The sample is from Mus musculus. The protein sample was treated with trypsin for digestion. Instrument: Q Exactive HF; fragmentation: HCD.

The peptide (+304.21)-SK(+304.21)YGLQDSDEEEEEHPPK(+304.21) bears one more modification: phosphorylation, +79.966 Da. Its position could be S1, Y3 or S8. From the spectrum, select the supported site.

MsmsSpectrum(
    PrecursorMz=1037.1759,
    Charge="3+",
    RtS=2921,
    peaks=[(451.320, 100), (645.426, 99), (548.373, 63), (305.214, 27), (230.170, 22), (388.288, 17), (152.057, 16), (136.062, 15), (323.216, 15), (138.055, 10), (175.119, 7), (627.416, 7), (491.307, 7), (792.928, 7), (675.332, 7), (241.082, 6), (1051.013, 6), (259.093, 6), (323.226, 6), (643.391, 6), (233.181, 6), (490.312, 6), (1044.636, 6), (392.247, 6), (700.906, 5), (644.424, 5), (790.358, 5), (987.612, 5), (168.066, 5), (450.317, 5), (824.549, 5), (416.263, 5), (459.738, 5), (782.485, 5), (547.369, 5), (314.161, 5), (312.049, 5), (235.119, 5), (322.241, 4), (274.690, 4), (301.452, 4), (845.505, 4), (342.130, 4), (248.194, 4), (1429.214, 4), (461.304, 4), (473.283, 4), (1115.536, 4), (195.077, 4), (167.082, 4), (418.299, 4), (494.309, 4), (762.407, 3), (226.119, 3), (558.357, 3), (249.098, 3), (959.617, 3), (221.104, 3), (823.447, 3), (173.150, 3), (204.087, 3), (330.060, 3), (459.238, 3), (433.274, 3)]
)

The modification sits at S8, so the peptide is (+304.21)-SK(+304.21)YGLQDS(+79.97)DEEEEEHPPK(+304.21). b6²⁺ at 643.391, b7²⁺ at 700.906 and b4 at 1044.636 can be matched with the modification on S8, but not with it on Y3. b1 at 392.247, b6²⁺ at 643.391 and b4 at 1044.636: consistent with S8, not with S1.

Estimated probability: 99%
Fragment ions: {"internal HP": 235.119, "internal EE-H2O": 241.082, "internal EE": 259.093, "y2²⁺": 274.690, "intact tag": 305.214, "y3²⁺": 323.216, "b1": 392.247, "y1": 451.320, "b3²⁺": 494.309, "y2": 548.373, "y3-H2O": 627.416, "b6²⁺": 643.391, "y3": 645.426, "b7²⁺": 700.906, "y4": 782.485, "b9-H3PO4²⁺": 792.928, "b2": 824.549, "a3": 959.617, "b3": 987.612, "b4": 1044.636, "b13-H3PO4²⁺": 1051.013, "b14-H3PO4²⁺": 1115.536}